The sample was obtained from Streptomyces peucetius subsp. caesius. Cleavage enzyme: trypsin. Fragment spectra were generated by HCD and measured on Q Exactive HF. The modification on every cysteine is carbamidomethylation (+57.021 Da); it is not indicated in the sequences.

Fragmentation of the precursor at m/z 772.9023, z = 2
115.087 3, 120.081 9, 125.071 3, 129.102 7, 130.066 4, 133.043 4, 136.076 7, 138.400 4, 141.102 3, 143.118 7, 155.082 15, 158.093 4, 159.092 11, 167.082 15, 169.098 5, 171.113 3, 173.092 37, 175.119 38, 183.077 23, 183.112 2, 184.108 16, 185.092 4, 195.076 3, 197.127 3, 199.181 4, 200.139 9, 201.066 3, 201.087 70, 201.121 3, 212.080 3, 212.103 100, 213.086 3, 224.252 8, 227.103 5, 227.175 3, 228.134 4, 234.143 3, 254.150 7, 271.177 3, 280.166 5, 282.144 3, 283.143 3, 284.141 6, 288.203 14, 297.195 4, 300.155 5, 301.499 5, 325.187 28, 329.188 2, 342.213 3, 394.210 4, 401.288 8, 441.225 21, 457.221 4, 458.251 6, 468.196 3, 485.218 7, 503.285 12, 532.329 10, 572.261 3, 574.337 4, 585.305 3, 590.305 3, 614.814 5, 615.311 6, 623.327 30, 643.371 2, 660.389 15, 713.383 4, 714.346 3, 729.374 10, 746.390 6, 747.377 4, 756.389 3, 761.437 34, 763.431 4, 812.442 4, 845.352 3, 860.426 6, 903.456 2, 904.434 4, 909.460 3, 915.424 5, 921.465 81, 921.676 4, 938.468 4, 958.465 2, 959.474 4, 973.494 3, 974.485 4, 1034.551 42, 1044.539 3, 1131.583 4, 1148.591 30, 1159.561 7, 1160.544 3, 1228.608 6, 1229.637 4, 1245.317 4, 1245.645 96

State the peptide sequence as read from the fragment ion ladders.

With a charge of 2+, the precursor at m/z 772.9023 amounts to 1543.790 Da as a neutral molecule.

The y-ion series, read from the C-terminus, with a start of 19.018 (water plus a proton):
y1 175.119: +156.101 = R
y2 288.203: +113.084 = L/I
y3 401.288: +113.085 = L/I
y4 532.329: +131.041 = M
y5 660.389: +128.060 = Q
y6 761.437: +101.048 = T
y7 921.465: +160.028 = C(+57.02)
y8 1034.551: +113.086 = L/I
y9 1148.591: +114.040 = N
y10 1245.645: +97.054 = P
Difference between MH+ and the last y ion: 299.15 = a gap, perhaps L/I + W

b ladder, starting at 1.007 for a proton, read from the N-terminus:
b2 201.087: +200.080 = a gap, perhaps A + E
b3 300.155: +99.068 = V

Putting the steps together: [200.080 Da]VPNLCTQMLLR. This is not a full sequence. Leu and Ile weigh the same, so both are written L.

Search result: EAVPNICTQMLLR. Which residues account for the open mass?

EA weighs 200.080, for the gap of 200.080.
Its calculated mass is 1543.785 Da, and the precursor gives 1543.790.

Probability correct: 99%
Peak identities:
- 133.043: immonium C(cam)
- 143.118: AV-CO internal
- 158.093: y(1)-NH3
- 171.113: AV internal
- 173.092: a(2)
- 175.119: y(1)
- 183.077: b(2)-H2O
- 184.108: PN-CO internal
- 197.127: VP internal
- 199.181: LL-CO internal
- 200.139: NI-CO internal
- 201.087: b(2)
- 212.103: PN internal
- 227.175: LL internal
- 228.134: NI internal
- 271.177: y(2)-NH3
- 282.144: b(3)-H2O
- 288.203: y(2)
- 300.155: b(3)
- 325.187: PNI internal
- 401.288: y(3)
- 485.218: PNIC internal
- 532.329: y(4)
- 614.814: y(10)-NH3++
- 615.311: y(10)-NH3++ iso1
- 623.327: y(10)++
- 660.389: y(5)
- 761.437: y(6)
- 903.456: y(7)-H2O
- 904.434: y(7)-NH3
- 921.465: y(7)
- 1034.551: y(8)
- 1148.591: y(9)
- 1245.645: y(10)